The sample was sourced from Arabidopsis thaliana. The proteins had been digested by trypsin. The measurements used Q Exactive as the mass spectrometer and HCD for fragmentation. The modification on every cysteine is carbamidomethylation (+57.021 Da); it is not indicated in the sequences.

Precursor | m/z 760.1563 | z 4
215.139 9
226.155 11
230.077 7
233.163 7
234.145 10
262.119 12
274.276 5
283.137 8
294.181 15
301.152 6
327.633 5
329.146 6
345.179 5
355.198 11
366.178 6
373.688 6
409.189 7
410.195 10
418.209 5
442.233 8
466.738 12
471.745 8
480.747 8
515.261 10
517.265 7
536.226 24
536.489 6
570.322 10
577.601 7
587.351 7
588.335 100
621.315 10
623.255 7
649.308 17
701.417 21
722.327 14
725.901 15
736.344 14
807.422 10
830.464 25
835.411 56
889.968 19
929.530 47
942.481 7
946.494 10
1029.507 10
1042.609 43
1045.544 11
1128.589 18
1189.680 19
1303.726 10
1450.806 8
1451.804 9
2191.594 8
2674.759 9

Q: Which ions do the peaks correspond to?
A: 234.145 = y2 +SK; 588.335 = y5 +PKE; 701.417 = y6 +I; 830.464 = y7 +E; 929.530 = y8 +V; 1042.609 = y9 +I; 1189.680 = y10 +F; 1303.726 = y11 +N; 1450.806 = y12 +F; 725.901 = y12²⁺; 889.968 = y16²⁺; 722.327 = b6; 835.411 = b7 +I; 418.209 = b7²⁺; 466.738 = b8²⁺ +P; 1045.544 = b9 +L; 345.179 = y3-H2O; 570.322 = y5-H2O; 1128.589 = b10-H2O; 215.139 = internal LT; 226.155 = internal PK; 230.077 = internal GDG; 262.119 = internal FN; 329.146 = internal GDGV; 355.198 = internal PKE; 366.178 = internal HDI; 409.189 = internal FNF; 442.233 = internal PKES; 536.226 = internal PWHD; 649.308 = internal PWHDI; 1451.804 = y12 13C

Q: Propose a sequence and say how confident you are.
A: VSPWHDIPLTLGDGVFNFIVEIPKESK
Est. probability: 99%

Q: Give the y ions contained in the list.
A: y2, y5, y6, y7, y8, y9, y10, y11, y12 and y16.

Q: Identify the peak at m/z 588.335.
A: What appears at m/z 588.335 is y5, namely the last 5 residues (PKESK), charge 1+.

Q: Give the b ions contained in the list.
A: b6, b7, b8 and b9.